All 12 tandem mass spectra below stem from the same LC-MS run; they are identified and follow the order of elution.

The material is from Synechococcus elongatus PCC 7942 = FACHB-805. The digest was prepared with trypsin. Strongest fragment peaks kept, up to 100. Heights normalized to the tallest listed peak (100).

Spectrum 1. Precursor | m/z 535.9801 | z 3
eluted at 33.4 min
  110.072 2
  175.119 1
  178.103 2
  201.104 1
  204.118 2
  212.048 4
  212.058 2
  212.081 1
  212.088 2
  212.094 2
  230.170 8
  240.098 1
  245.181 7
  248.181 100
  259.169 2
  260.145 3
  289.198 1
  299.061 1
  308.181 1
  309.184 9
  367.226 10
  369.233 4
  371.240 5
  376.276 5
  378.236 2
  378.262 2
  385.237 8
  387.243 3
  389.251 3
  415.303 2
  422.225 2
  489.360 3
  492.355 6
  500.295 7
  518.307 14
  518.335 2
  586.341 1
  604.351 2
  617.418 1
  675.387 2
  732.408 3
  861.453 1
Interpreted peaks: [(376.276, "y1"), (489.360, "y2"), (245.181, "y2 2+"), (617.418, "y3"), (604.351, "b4"), (675.387, "b5"), (732.408, "b6"), (861.453, "b7"), (586.341, "b4-H2O"), (230.170, "cleaved tag")]
Call: (+229.16)-VSTSAGEQQLK(+229.16)
Confidence: fairly high

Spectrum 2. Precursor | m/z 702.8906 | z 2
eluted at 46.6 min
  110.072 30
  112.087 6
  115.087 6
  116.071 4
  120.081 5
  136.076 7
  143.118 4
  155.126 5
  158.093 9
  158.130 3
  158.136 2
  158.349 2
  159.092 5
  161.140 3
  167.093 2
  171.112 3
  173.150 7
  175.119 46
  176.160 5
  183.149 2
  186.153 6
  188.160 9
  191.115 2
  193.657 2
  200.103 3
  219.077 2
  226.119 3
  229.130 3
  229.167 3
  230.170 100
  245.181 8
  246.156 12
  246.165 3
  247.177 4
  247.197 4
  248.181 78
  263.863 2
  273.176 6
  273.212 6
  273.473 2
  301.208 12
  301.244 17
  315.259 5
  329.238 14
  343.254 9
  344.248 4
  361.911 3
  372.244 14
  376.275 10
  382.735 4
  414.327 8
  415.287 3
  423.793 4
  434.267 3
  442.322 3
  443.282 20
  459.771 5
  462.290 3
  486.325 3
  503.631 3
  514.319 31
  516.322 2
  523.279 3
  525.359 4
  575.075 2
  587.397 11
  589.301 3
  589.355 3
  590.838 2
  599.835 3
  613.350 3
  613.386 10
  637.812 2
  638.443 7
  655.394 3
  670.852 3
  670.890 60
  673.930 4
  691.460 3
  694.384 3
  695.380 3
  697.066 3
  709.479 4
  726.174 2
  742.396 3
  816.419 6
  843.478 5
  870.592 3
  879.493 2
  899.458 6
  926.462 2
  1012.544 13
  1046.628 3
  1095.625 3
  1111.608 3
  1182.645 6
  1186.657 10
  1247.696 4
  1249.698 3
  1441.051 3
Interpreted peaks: [(175.119, "y1"), (246.156, "y2"), (816.419, "y7"), (329.238, "b1"), (442.322, "b2"), (589.355, "b3"), (158.093, "y1-NH3"), (229.130, "y2-NH3"), (899.458, "y8-CH4SO"), (1012.544, "y9-CH4SO"), (525.359, "b3-CH4SO"), (638.443, "b4-CH4SO"), (709.479, "b5-CH4SO"), (1095.625, "b8-CH4SO"), (301.244, "a1"), (414.327, "a2"), (670.890, "prec-CH4SO 2+"), (112.087, "immonium R-NH3"), (230.170, "cleaved tag")]
Call: (+229.16)-VIM(+15.99)LAQEEAR
Confidence: high

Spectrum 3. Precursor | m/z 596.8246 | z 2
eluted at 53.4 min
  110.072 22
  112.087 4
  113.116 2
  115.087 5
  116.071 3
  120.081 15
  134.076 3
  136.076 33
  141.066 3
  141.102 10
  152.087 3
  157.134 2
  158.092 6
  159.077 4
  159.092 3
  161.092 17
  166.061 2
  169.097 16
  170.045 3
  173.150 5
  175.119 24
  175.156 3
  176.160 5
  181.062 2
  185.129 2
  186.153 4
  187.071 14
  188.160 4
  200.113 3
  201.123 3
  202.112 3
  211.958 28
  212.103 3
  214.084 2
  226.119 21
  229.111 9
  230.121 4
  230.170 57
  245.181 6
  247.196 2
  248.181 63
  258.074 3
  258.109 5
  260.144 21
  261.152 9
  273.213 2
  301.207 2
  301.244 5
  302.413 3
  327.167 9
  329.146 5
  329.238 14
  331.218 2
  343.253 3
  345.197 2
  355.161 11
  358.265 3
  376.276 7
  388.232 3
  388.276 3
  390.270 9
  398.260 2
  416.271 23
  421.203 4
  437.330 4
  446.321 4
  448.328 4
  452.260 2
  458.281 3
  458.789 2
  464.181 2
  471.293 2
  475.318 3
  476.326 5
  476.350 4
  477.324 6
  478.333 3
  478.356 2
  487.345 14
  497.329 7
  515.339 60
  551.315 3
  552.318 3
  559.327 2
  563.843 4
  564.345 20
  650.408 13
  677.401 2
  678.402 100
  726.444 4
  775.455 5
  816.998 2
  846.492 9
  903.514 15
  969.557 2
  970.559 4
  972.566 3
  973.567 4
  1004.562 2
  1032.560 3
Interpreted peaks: [(161.092, "y2"), (329.238, "b1"), (416.271, "b2"), (515.339, "b3"), (678.402, "b4"), (775.455, "b5"), (846.492, "b6"), (903.514, "b7"), (1032.560, "b8"), (329.146, "y4-H2O"), (398.260, "b2-H2O"), (497.329, "b3-H2O"), (301.244, "a1"), (388.276, "a2"), (487.345, "a3"), (650.408, "a4"), (1004.562, "a8"), (226.119, "internal PAG"), (258.109, "internal AGE"), (355.161, "internal PAGE"), (136.076, "immonium Y"), (230.170, "cleaved tag")]
Call: (+229.16)-VSVYPAGEAA
Confidence: high

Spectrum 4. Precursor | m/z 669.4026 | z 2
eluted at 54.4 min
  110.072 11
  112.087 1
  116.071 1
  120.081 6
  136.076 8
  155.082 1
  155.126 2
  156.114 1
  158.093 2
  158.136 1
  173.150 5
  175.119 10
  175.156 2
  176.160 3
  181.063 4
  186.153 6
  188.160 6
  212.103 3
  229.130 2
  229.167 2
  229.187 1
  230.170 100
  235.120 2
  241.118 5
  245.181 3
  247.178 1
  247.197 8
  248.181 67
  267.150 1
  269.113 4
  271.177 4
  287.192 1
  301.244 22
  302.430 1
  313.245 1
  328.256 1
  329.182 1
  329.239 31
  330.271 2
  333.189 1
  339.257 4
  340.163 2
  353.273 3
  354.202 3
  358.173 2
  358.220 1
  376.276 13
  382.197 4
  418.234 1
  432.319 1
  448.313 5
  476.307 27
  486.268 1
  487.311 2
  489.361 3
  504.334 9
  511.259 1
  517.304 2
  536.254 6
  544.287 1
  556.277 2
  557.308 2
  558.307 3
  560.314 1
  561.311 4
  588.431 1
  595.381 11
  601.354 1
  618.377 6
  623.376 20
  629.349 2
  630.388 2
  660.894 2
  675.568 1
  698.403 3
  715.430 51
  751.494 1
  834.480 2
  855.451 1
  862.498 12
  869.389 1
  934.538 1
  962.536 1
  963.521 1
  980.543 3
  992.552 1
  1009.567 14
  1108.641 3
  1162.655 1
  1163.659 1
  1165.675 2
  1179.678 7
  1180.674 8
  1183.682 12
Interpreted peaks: [(376.276, "y1"), (504.334, "y2"), (618.377, "y3"), (715.430, "y4"), (358.220, "y4 2+"), (862.498, "y5"), (1009.567, "y6"), (329.239, "b1"), (476.307, "b2"), (623.376, "b3"), (962.536, "b6"), (487.311, "y2-NH3"), (601.354, "y3-NH3"), (698.403, "y4-NH3"), (301.244, "a1"), (448.313, "a2"), (595.381, "a3"), (934.538, "a6"), (660.894, "prec-NH3 2+"), (340.163, "internal PNQ"), (120.081, "immonium F"), (230.170, "cleaved tag")]
Call: (+229.16)-VFFPNQK(+229.16)
Confidence: high

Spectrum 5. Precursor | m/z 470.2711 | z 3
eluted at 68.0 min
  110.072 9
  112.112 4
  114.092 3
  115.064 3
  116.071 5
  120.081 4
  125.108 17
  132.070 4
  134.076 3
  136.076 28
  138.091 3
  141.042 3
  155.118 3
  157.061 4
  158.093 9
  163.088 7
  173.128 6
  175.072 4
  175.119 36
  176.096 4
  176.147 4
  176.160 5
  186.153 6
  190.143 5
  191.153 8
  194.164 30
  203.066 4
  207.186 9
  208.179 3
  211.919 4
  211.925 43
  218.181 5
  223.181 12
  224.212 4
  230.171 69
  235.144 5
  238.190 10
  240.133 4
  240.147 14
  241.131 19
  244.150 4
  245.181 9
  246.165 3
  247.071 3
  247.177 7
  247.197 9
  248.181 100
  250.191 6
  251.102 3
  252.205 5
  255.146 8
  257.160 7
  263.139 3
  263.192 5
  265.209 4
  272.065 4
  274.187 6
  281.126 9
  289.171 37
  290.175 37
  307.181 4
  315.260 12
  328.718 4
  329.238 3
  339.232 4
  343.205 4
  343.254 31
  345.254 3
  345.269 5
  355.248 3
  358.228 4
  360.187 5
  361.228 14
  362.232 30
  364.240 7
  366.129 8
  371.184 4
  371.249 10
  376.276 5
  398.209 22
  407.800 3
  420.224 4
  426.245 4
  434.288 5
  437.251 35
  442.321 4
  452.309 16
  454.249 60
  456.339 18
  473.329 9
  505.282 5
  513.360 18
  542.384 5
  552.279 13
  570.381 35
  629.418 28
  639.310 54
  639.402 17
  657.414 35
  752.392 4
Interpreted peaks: [(175.119, "y1"), (274.187, "y2"), (437.251, "y3"), (552.279, "y4"), (639.310, "y5"), (752.392, "y6"), (343.254, "b1"), (456.339, "b2"), (513.360, "b3"), (570.381, "b4"), (657.414, "b5"), (158.093, "y1-NH3"), (257.160, "y2-NH3"), (639.402, "b5-H2O"), (315.260, "a1"), (542.384, "a4"), (629.418, "a5"), (366.129, "internal SDY"), (136.076, "immonium Y"), (230.171, "cleaved tag")]
Call: (+229.16)-LLGGSISDYVR
Confidence: high

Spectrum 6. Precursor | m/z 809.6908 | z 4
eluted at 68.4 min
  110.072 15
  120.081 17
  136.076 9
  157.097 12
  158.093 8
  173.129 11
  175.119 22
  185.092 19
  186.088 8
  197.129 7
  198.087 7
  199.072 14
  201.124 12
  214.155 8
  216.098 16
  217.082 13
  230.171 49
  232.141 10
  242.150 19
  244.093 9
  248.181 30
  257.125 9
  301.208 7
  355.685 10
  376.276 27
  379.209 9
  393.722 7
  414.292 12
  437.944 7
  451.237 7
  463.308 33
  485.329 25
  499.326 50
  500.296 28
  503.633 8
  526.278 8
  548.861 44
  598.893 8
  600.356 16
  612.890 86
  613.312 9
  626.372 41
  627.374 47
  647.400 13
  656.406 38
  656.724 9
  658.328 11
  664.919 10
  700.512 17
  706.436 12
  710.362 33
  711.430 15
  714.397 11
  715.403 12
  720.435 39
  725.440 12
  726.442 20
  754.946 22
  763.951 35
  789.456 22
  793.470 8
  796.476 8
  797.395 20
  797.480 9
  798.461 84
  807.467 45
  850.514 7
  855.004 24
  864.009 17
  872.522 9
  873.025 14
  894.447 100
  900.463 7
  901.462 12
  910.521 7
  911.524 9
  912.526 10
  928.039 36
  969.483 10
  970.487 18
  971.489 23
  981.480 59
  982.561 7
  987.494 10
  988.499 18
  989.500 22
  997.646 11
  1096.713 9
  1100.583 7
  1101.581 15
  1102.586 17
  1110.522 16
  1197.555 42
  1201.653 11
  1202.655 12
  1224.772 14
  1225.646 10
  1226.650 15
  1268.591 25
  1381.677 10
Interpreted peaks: [(175.119, "y1"), (232.141, "y2"), (379.209, "y3"), (526.278, "y4"), (613.312, "y5"), (710.362, "y6"), (355.685, "y6 2+"), (797.395, "y7"), (894.447, "y8"), (981.480, "y9"), (1110.522, "y10"), (1197.555, "y11"), (1268.591, "y12"), (1381.677, "y13"), (700.512, "b2"), (997.646, "b5"), (499.326, "b5 2+"), (1096.713, "b6"), (548.861, "b6 2+"), (1224.772, "b7"), (612.890, "b7 2+"), (656.406, "b8 2+"), (720.435, "b9 2+"), (763.951, "b10 2+"), (807.467, "b11 2+"), (864.009, "b12 2+"), (928.039, "b13 2+"), (158.093, "y1-NH3"), (647.400, "b8-H2O 2+"), (711.430, "b9-H2O 2+"), (754.946, "b10-H2O 2+"), (798.461, "b11-H2O 2+"), (855.004, "b12-H2O 2+"), (157.097, "internal SP-CO"), (173.129, "internal SL-CO"), (185.092, "internal SP"), (198.087, "internal QS-H2O"), (199.072, "internal SE-H2O"), (201.124, "internal SL"), (214.155, "internal LQ-CO"), (216.098, "internal QS"), (217.082, "internal SE"), (242.150, "internal LQ"), (120.081, "immonium F"), (230.171, "cleaved tag")]
Call: (+229.16)-LK(+229.16)PAEVQSQSSLQLASESPSPSFFGR
Confidence: high

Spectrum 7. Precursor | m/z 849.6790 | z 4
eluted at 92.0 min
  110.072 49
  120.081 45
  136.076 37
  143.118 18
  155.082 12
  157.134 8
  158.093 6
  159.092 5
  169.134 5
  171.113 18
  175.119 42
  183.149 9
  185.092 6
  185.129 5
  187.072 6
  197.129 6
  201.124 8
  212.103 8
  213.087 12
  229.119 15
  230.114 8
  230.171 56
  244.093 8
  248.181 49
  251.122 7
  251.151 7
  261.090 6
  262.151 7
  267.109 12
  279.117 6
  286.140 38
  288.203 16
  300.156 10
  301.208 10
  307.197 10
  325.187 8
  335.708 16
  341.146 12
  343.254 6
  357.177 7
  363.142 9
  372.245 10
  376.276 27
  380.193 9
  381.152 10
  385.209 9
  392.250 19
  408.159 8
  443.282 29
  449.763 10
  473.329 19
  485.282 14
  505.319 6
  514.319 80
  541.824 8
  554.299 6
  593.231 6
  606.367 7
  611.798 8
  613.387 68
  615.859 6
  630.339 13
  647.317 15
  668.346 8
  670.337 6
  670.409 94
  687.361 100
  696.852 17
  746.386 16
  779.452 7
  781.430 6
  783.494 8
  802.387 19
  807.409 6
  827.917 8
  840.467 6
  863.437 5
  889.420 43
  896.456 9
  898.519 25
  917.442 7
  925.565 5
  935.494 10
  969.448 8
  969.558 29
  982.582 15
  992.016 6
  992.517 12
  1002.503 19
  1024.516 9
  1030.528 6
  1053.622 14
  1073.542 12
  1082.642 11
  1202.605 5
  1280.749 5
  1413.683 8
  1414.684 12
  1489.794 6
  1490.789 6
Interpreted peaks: [(175.119, "y1"), (288.203, "y2"), (630.339, "y5"), (687.361, "y6"), (802.387, "y7"), (889.420, "y8"), (1002.503, "y9"), (1073.542, "y10"), (1413.683, "y13"), (301.208, "b1"), (372.245, "b2"), (443.282, "b3"), (514.319, "b4"), (613.387, "b5"), (670.409, "b6"), (783.494, "b7"), (898.519, "b8"), (969.558, "b9"), (1082.642, "b10"), (1489.794, "b13"), (992.016, "b17 2+"), (158.093, "y1-NH3"), (670.337, "y6-NH3"), (143.118, "internal AV-CO"), (155.082, "internal GP"), (157.134, "internal AL-CO"), (171.113, "internal AV"), (185.092, "internal PD-CO"), (185.129, "internal AL"), (187.072, "internal DA"), (201.124, "internal LS"), (212.103, "internal NP"), (213.087, "internal PD"), (229.119, "internal ID"), (244.093, "internal EN"), (251.122, "internal FM-CO"), (251.151, "internal IH"), (261.090, "internal ME"), (267.109, "internal HE"), (279.117, "internal FM"), (286.140, "internal GID"), (300.156, "internal IDA"), (341.146, "internal ENP"), (357.177, "internal GIDA"), (363.142, "internal HEN-H2O"), (380.193, "internal EIH"), (381.152, "internal HEN"), (385.209, "internal VGID"), (408.159, "internal FME"), (110.072, "immonium H"), (120.081, "immonium F"), (230.171, "cleaved tag"), (992.517, "b17 2+ isotope"), (1414.684, "y13 isotope"), (1490.789, "b13 isotope")]
Call: (+229.16)-AAAAVGIDALFMEIHENPDQALSDGPNMIR
Confidence: high

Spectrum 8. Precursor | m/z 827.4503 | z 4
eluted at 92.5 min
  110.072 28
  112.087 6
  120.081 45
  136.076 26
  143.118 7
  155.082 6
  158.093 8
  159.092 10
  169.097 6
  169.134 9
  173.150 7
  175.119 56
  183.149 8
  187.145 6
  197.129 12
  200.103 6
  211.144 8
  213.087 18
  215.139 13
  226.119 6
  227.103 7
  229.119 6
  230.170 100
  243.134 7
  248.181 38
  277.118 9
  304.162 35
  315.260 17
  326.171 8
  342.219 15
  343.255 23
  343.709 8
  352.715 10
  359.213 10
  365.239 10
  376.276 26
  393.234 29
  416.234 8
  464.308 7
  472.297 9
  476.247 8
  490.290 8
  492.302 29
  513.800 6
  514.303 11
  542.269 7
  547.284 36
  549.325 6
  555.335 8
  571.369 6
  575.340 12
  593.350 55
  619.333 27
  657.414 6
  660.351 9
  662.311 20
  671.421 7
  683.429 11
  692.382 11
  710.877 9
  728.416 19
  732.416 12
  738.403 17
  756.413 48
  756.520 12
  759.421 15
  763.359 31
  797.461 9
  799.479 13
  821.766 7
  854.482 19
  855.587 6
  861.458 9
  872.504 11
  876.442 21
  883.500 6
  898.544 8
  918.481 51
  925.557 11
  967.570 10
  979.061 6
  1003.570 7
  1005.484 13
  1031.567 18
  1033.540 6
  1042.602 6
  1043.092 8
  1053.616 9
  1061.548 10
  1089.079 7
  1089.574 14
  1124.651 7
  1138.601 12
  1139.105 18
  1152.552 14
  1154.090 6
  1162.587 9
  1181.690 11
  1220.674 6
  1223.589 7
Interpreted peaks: [(175.119, "y1"), (304.162, "y2"), (476.247, "y4"), (547.284, "y5"), (662.311, "y6"), (763.359, "y7"), (876.442, "y8"), (1005.484, "y9"), (1152.552, "y10"), (1223.589, "y11"), (1138.601, "y18 2+"), (343.255, "b1"), (490.290, "b2"), (619.333, "b3"), (732.416, "b4"), (861.458, "b5"), (918.481, "b6"), (1031.567, "b7"), (158.093, "y1-NH3"), (555.335, "b3-CH4SO"), (797.461, "b5-CH4SO"), (854.482, "b6-CH4SO"), (967.570, "b7-CH4SO"), (315.260, "a1"), (1003.570, "a7"), (326.171, "internal LPD"), (683.429, "internal PDLK(+229.16)"), (925.557, "internal PDLK(+229.16)LE"), (112.087, "immonium R-NH3"), (120.081, "immonium F"), (230.170, "cleaved tag"), (1139.105, "y18 2+ isotope")]
Call: (+229.16)-IM(+15.99)EIEGLPDLK(+229.16)LEQAFELTDATAER
Confidence: high

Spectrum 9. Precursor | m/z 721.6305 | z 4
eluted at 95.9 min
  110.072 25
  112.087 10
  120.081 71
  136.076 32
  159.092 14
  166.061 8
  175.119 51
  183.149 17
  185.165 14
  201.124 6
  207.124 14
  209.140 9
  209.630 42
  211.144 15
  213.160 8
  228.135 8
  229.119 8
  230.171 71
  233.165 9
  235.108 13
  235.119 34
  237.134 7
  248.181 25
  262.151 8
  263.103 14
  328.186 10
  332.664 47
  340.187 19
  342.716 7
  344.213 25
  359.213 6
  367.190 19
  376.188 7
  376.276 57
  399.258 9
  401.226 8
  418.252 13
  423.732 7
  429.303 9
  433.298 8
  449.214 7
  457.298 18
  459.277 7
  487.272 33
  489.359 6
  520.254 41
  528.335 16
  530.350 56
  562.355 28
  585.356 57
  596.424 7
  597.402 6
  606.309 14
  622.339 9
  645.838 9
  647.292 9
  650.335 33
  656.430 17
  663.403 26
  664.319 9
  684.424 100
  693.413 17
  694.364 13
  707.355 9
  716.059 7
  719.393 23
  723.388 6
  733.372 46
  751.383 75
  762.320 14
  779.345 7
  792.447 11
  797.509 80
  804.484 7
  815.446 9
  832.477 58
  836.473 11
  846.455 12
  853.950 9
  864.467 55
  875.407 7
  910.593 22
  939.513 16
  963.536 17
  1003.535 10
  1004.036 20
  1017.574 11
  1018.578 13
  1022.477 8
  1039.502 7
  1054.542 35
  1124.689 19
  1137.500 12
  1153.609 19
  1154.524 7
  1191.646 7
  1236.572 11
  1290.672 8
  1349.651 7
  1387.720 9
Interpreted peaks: [(376.276, "y1"), (562.355, "y2"), (663.403, "y3"), (792.447, "y4"), (939.513, "y5"), (1054.542, "y6"), (1153.609, "y7"), (1290.672, "y8"), (645.838, "y8 2+"), (1387.720, "y9"), (694.364, "y9 2+"), (359.213, "b1"), (487.272, "b3"), (650.335, "b4"), (751.383, "b5"), (864.467, "b6"), (963.536, "b7"), (1191.646, "b9"), (733.372, "b5-H2O"), (846.455, "b6-H2O"), (459.277, "a3"), (622.339, "a4"), (723.388, "a5"), (836.473, "a6"), (328.186, "internal VLD"), (376.188, "internal LDF"), (449.214, "internal PHVD"), (110.072, "immonium H"), (120.081, "immonium F"), (136.076, "immonium Y"), (159.092, "immonium W"), (230.171, "cleaved tag")]
Call: (+229.16)-EGAYTLVLDFASPHVDFETWK(+229.16)
Confidence: high
Probable co-eluting peptide: (+229.16)-NIAGVIIVDFIDMDSRR (3+, m/z 721.73): y1 175.119, y3 418.252, b2 457.298, b3 528.335, b4 585.356, y5 664.319, b5 684.424, y6 779.345, b6 797.509, b7 910.593, y8 1039.502, b9 1124.689, y9 1154.524

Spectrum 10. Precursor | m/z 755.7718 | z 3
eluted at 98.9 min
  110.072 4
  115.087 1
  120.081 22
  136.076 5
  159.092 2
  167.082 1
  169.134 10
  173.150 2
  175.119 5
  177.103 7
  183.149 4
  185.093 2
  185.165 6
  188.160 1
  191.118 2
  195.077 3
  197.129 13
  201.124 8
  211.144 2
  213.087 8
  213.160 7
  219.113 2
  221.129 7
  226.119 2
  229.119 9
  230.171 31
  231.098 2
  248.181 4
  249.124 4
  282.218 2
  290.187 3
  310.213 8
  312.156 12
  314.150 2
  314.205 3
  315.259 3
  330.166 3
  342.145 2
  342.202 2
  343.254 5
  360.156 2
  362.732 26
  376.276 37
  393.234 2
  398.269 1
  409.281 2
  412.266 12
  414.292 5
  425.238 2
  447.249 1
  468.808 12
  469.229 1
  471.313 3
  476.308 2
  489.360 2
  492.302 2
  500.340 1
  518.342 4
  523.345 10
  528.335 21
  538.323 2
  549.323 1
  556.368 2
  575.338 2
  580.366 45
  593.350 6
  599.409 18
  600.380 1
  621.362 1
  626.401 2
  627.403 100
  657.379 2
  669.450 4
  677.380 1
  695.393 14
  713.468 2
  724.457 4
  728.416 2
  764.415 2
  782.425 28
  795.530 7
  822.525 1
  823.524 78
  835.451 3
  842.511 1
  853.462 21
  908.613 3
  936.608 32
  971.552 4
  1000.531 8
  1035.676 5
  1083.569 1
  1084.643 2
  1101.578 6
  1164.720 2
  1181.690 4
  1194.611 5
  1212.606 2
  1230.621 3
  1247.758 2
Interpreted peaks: [(376.276, "y1"), (523.345, "y2"), (580.366, "y3"), (695.393, "y4"), (782.425, "y5"), (853.462, "y6"), (1000.531, "y7"), (1101.578, "y8"), (1230.621, "y9"), (343.254, "b1"), (414.292, "b2"), (471.313, "b3"), (528.335, "b4"), (627.403, "b5"), (724.457, "b6"), (823.524, "b7"), (936.608, "b8"), (1035.676, "b9"), (1164.720, "b10"), (677.380, "y4-H2O"), (764.415, "y5-H2O"), (835.451, "y6-H2O"), (1083.569, "y8-H2O"), (1212.606, "y9-H2O"), (1247.758, "b11-H2O"), (315.259, "a1"), (500.340, "a4"), (599.409, "a5"), (795.530, "a7"), (908.613, "a8"), (169.134, "internal VP-CO"), (185.165, "internal VI-CO"), (191.118, "internal FA-CO"), (197.129, "internal VP"), (201.124, "internal VE-CO"), (213.087, "internal ET-H2O"), (213.160, "internal VI"), (219.113, "internal FA"), (221.129, "internal TF-CO"), (229.119, "internal VE"), (231.098, "internal ET"), (249.124, "internal TF"), (310.213, "internal PVI"), (312.156, "internal VET-H2O"), (330.166, "internal VET"), (342.202, "internal IVE"), (409.281, "internal VPVI"), (538.323, "internal PVIVE"), (120.081, "immonium F"), (230.171, "cleaved tag")]
Call: (+229.16)-LAGGVPVIVETFASDGFK(+229.16)
Confidence: high

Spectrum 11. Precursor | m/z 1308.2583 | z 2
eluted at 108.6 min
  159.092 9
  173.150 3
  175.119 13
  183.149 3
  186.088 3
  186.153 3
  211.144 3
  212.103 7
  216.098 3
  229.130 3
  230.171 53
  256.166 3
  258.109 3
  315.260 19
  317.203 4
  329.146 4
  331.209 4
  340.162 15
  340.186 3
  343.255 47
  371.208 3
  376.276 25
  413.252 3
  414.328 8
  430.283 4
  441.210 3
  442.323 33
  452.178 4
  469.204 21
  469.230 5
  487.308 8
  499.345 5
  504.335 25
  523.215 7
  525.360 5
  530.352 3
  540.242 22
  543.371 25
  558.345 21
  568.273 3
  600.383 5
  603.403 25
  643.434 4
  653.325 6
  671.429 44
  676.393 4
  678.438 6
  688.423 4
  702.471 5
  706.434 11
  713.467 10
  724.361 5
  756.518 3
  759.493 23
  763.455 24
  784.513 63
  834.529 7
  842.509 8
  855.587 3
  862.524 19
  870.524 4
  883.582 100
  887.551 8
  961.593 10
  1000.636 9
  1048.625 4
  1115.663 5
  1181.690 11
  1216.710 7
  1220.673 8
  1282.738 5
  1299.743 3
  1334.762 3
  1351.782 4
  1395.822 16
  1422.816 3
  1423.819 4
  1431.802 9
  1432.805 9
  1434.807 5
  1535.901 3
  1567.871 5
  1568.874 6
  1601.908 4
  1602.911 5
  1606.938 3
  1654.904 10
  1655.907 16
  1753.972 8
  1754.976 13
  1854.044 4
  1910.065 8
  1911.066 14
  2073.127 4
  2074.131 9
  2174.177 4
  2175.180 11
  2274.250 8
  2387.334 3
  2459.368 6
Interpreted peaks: [(175.119, "y1"), (331.209, "y3"), (600.383, "y6"), (713.467, "y7"), (842.509, "y8"), (1181.690, "y11"), (1282.738, "y12"), (1395.822, "y13"), (1567.871, "y15"), (1654.904, "y16"), (1753.972, "y17"), (1910.065, "y19"), (2174.177, "y21"), (343.255, "b1"), (442.323, "b2"), (543.371, "b3"), (706.434, "b4"), (763.455, "b5"), (862.524, "b6"), (961.593, "b7"), (1048.625, "b8"), (1220.673, "b10"), (1434.807, "b12"), (2073.127, "b18"), (413.252, "y4-NH3"), (525.360, "b3-H2O"), (688.423, "b4-H2O"), (315.260, "a1"), (414.328, "a2"), (678.438, "a4"), (834.529, "a6"), (1299.743, "prec-NH3 2+"), (256.166, "internal GVV"), (340.186, "internal PIE"), (469.230, "internal PIEE"), (230.171, "cleaved tag"), (1568.874, "y15 isotope"), (1655.907, "y16 isotope"), (1754.976, "y17 isotope"), (1911.066, "y19 isotope"), (2074.131, "b18 isotope")]
Call: (+229.16)-LVTYGVVSGDITPIEEIGIVGVR
Confidence: fairly high

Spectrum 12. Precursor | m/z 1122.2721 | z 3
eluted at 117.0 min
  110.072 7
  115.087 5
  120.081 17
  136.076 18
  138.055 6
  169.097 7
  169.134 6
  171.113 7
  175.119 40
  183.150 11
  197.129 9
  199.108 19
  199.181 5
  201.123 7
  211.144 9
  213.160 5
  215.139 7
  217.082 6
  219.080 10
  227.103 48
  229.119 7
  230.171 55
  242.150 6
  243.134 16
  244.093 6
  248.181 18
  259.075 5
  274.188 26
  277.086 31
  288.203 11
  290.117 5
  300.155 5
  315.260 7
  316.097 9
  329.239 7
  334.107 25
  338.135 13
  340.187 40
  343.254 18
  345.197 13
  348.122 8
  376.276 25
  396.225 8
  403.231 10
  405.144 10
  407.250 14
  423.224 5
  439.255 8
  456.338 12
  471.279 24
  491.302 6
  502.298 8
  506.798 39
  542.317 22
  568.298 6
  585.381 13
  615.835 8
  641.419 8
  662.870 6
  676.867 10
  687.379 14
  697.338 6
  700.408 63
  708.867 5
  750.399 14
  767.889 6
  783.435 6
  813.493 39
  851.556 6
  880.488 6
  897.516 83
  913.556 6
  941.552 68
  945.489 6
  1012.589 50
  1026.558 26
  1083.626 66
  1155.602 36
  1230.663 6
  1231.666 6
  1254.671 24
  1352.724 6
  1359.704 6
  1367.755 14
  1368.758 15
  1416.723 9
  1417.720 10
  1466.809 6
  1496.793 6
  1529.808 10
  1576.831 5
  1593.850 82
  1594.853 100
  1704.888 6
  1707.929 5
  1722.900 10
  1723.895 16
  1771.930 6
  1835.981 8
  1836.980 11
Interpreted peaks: [(175.119, "y1"), (274.188, "y2"), (403.231, "y3"), (502.298, "y4"), (687.379, "y6"), (897.516, "y8"), (1026.558, "y9"), (1155.602, "y10"), (1254.671, "y11"), (1367.755, "y12"), (1496.793, "y13"), (1593.850, "y14"), (1722.900, "y15"), (1835.981, "y16"), (343.254, "b1"), (456.338, "b2"), (585.381, "b3"), (700.408, "b4"), (813.493, "b5"), (941.552, "b6"), (1012.589, "b7"), (1083.626, "b8"), (1230.663, "b9"), (1359.704, "b10"), (1416.723, "b11"), (1529.808, "b12"), (1771.930, "b14"), (783.435, "y7-NH3"), (880.488, "y8-NH3"), (1576.831, "y14-NH3"), (1704.888, "y15-H2O"), (1352.724, "b11-CH4SO"), (1707.929, "b14-CH4SO"), (315.260, "a1"), (913.556, "a6"), (171.113, "internal GL"), (183.150, "internal PL-CO"), (199.108, "internal EP-CO"), (201.123, "internal DI-CO"), (211.144, "internal PL"), (213.160, "internal LV"), (215.139, "internal LE-CO"), (219.080, "internal AM(+15.99)"), (227.103, "internal EP"), (229.119, "internal DI"), (242.150, "internal IQ"), (243.134, "internal LE"), (259.075, "internal M(+15.99)E-H2O"), (277.086, "internal M(+15.99)E"), (290.117, "internal AAM(+15.99)"), (300.155, "internal EGL"), (316.097, "internal M(+15.99)EG-H2O"), (334.107, "internal M(+15.99)EG"), (340.187, "internal LEP"), (348.122, "internal AM(+15.99)E"), (396.225, "internal PLGQ"), (405.144, "internal AM(+15.99)EG"), (439.255, "internal PELV"), (568.298, "internal PELVE"), (697.338, "internal PELVEE"), (230.171, "cleaved tag"), (1231.666, "b9 isotope"), (1368.758, "y12 isotope"), (1417.720, "b11 isotope"), (1594.853, "y14 isotope"), (1723.895, "y15 isotope"), (1836.980, "y16 isotope")]
Call: (+229.16)-LLEDIQAAM(+15.99)EGLLEPELVEEPLGQVEVR
Confidence: high